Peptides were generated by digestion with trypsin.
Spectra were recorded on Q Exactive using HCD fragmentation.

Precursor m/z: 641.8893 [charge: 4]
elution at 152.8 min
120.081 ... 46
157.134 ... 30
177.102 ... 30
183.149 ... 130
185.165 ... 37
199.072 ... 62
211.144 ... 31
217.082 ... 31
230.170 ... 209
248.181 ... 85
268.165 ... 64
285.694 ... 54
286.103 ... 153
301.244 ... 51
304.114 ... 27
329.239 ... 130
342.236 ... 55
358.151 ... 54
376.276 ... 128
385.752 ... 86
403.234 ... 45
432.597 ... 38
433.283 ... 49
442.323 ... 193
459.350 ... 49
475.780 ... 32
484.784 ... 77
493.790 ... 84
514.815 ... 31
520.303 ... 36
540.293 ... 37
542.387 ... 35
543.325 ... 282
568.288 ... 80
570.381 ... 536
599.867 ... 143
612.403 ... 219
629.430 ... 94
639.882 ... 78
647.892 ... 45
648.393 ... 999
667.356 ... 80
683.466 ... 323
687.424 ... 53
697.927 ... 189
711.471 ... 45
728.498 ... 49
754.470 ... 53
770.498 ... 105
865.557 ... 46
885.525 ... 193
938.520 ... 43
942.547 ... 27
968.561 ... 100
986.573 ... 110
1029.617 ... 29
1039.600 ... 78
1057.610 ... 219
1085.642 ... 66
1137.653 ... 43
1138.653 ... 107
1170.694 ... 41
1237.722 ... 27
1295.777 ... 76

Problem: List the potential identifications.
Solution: (+229.16)-VLQLSDTAIVPIGYHVPRK(+229.16)
Posterior probability: 99%

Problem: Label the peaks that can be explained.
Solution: 376.276 is y1 +K(+229.16) | 629.430 is y3 +PR | 728.498 is y4 +V | 865.557 is y5 +H | 433.283 is y5++ | 514.815 is y6++ +Y | 1085.642 is y7 +G | 543.325 is y7++ | 599.867 is y8++ +I | 1295.777 is y9 +P | 648.393 is y9++ | 432.597 is y9+++ | 697.927 is y10++ +V | 754.470 is y11++ +I | 329.239 is b1 +(+229.16)-V | 442.323 is b2 +L | 570.381 is b3 +Q | 683.466 is b4 +L | 770.498 is b5 +S | 885.525 is b6 +D | 986.573 is b7 +T | 1057.610 is b8 +A | 1170.694 is b9 +I | 968.561 is b16++ | 612.403 is y3-NH3 | 711.471 is y4-NH3 | 639.882 is y9-NH3++ | 1039.600 is b8-H2O | 301.244 is a1 | 542.387 is a3 | 1029.617 is a8 | 183.149 is PI-CO internal | 199.072 is DT-H2O internal | 211.144 is PI internal | 217.082 is DT internal | 268.165 is PIG internal | 286.103 is SDT-H2O internal | 304.114 is SDT internal | 358.151 is GYH internal | 568.288 is PIGYH internal | 667.356 is PIGYHV internal | 230.170 is cleaved tag